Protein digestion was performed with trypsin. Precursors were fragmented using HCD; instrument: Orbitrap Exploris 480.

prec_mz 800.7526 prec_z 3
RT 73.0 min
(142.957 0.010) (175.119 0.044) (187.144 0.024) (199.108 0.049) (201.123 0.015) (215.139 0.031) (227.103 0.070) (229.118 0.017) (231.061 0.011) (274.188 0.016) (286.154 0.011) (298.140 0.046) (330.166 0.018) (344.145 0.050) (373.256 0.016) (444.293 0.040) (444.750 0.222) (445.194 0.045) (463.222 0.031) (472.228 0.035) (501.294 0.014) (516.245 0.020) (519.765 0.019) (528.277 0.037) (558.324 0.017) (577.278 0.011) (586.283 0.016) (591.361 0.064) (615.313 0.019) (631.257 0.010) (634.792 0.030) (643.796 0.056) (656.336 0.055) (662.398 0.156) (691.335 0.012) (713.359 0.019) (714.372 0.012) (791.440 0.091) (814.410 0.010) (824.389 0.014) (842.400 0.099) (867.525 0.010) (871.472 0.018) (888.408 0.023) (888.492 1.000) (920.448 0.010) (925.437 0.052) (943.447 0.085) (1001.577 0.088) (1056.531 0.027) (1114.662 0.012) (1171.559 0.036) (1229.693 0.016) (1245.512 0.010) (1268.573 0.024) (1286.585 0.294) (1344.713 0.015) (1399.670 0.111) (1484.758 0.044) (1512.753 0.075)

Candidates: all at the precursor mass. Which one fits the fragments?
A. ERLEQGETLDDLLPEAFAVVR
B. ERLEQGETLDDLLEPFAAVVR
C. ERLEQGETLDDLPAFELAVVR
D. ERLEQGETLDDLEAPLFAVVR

The answer is A.

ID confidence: 99%
Assignments: 175.119 y1 | 274.188 y2 | 373.256 y3 | 444.293 y4 | 591.361 y5 | 662.398 y6 | 791.440 y7 | 888.492 y8 | 444.750 y8++ | 1001.577 y9 | 501.294 y9++ | 1114.662 y10 | 1229.693 y11 | 1344.713 y12 | 286.154 b2 | 528.277 b4 | 656.336 b5 | 713.359 b6 | 842.400 b7 | 943.447 b8 | 472.228 b8++ | 1056.531 b9 | 1171.559 b10 | 586.283 b10++ | 1286.585 b11 | 643.796 b11++ | 1399.670 b12 | 1512.753 b13 | 871.472 y8-NH3 | 824.389 b7-H2O | 925.437 b8-H2O | 463.222 b8-H2O++ | 519.765 b9-H2O++ | 577.278 b10-H2O++ | 1268.573 b11-H2O | 634.792 b11-H2O++ | 691.335 b12-H2O++ | 814.410 a7 | 1484.758 a13 | 187.144 int TL-CO | 199.108 int PE-CO | 201.123 int LD-CO | 215.139 int TL | 227.103 int PE | 229.118 int LD | 231.061 int DD | 298.140 int PEA | 330.166 int TLD | 344.145 int LDD | 445.194 int TLDD | 516.245 int PEAFA | 615.313 int PEAFAV